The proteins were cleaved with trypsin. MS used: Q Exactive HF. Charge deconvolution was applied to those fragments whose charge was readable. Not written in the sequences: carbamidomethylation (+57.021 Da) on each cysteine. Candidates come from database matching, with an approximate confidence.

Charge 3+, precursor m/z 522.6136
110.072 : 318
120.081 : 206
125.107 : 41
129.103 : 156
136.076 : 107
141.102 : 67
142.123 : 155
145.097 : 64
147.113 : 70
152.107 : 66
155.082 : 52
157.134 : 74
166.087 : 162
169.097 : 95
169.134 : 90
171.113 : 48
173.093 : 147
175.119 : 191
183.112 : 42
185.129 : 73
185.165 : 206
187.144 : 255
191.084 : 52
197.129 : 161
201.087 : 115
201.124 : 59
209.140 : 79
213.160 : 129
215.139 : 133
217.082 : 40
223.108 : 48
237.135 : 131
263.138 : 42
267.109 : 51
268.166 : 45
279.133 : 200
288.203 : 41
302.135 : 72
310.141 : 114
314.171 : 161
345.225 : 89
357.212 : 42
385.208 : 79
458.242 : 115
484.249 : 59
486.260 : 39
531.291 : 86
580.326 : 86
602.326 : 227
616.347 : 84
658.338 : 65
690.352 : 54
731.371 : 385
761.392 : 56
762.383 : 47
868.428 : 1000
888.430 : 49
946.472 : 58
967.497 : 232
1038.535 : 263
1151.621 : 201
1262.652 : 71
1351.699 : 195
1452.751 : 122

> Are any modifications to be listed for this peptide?
None.

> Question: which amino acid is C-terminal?
R, that is, arginine.

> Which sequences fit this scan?
LTAELAVHEAGEGLR (prob. 0.99)

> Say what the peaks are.
175.119 → y1
288.203 → y2
345.225 → y3
531.291 → y5
602.326 → y6
731.371 → y7
868.428 → y8
967.497 → y9
484.249 → y9^2
1038.535 → y10
1151.621 → y11
1351.699 → y13
1452.751 → y14
215.139 → b2
1262.652 → y12-18
197.129 → b2-18
268.166 → b3-18
187.144 → a2
145.097 → internal TA-28
155.082 → internal TA-18
157.134 → internal LA-28
171.113 → internal AV
173.093 → internal TA
185.129 → internal LA
201.087 → internal AE
209.140 → internal VH-28
237.135 → internal VH
267.109 → internal HE
302.135 → internal TAE
314.171 → internal AEL
385.208 → internal AELA
110.072 → imm H

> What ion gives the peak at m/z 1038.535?
m/z 1038.535 is assigned as y10, that is, the last 10 residues (AVHEAGEGLR), charge 1+.

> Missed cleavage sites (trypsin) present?
No site was missed.

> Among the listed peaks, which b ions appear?
b2.

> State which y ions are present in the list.
y1, y2, y3, y5, y6, y7, y8, y9, y10, y11, y13 and y14.